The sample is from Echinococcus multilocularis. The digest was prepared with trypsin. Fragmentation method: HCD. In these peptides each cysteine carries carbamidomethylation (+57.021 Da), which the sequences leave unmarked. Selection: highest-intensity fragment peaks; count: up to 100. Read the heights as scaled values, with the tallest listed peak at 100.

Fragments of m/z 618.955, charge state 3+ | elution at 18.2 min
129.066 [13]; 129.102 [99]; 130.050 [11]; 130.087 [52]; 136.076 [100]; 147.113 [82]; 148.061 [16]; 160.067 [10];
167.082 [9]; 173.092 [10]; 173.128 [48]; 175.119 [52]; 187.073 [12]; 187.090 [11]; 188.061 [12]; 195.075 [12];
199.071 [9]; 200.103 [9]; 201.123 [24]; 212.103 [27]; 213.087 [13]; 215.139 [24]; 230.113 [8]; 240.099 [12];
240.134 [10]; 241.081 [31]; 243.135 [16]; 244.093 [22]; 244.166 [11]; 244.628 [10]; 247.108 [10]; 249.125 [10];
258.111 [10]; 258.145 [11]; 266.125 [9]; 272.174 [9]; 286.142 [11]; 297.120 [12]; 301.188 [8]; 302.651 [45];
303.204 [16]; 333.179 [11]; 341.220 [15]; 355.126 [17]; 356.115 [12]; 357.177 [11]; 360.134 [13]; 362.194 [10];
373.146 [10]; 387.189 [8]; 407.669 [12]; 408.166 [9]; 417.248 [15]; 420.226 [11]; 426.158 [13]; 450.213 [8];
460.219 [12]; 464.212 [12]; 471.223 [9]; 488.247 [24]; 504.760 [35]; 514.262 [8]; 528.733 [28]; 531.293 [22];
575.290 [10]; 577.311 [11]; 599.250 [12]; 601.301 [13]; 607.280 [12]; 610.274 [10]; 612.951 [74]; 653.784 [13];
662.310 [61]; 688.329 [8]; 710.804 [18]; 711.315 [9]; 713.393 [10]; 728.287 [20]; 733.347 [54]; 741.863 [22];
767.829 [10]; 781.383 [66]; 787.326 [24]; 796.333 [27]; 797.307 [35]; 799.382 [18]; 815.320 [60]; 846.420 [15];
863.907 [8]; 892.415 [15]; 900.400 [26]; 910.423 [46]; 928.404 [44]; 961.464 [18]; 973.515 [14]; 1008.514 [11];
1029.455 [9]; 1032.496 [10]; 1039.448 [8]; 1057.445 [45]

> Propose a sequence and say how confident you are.
QEDSRESLEYSNNGVK
Posterior probability: 99%

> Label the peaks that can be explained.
[(147.11, "y1"), (303.20, "y3"), (417.25, "y4"), (531.29, "y5"), (781.38, "y7"), (910.42, "y8"), (741.86, "y13^2+"), (799.38, "y14^2+"), (863.91, "y15^2+"), (258.11, "b2"), (129.10, "y1-H2O"), (130.09, "y1-NH3"), (514.26, "y5-NH3"), (601.30, "y6-NH3"), (892.42, "y8-H2O"), (733.35, "y13-NH3^2+"), (240.10, "b2-H2O"), (241.08, "b2-NH3"), (355.13, "b3-H2O"), (356.12, "b3-NH3"), (599.25, "b5-NH3"), (728.29, "b6-NH3"), (815.32, "b7-NH3"), (407.67, "b7-H2O^2+"), (408.17, "b7-NH3^2+"), (928.40, "b8-NH3"), (464.21, "b8-H2O^2+"), (1057.45, "b9-NH3"), (528.73, "b9-H2O^2+"), (610.27, "b10-H2O^2+"), (653.78, "b11-H2O^2+"), (710.80, "b12-H2O^2+"), (767.83, "b13-H2O^2+"), (796.33, "b14-H2O^2+"), (230.11, "a2"), (612.95, "p-H2O^3+"), (173.13, "internal SL-CO"), (201.12, "internal SL"), (215.14, "internal LE-CO"), (243.14, "internal LE"), (373.15, "internal SNNG"), (460.22, "internal SRES"), (136.08, "imm(Y)")]